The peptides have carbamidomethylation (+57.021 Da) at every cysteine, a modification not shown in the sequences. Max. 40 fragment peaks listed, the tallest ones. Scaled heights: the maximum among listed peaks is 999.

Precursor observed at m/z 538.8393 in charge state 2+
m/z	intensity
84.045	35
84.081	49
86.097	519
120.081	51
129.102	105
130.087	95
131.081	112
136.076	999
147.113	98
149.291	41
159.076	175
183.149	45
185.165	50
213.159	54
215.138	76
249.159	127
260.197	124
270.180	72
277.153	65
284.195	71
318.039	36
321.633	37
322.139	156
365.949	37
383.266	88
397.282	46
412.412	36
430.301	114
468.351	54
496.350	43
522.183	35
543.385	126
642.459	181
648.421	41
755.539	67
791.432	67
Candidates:
#1 TGYLVLGILK, 0.50
#2 TGYLVIGILK, 0.50
The I/L forms fit the peaks equally well.
Neutral mass: 1075.664 Da
Interpreted peaks (first sequence):
mz,ion
84.081,immonium K-NH3
86.097,immonium L/I
129.102,y1-H2O+
130.087,y1-NH3+
131.081,a2+
136.076,immonium Y
147.113,y1+
159.076,b2+
185.165,int. LV-CO
213.159,int. LV
249.159,int. YL-CO
260.197,y2+
270.180,int. VLG
277.153,int. YL
284.195,int. LGI
322.139,b3+
383.266,int. LVLG
397.282,int. LGIL
430.301,y4+
543.385,y5+
642.459,y6+
755.539,y7+

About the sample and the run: The proteins were cleaved with trypsin. Measured on Q Exactive (HCD).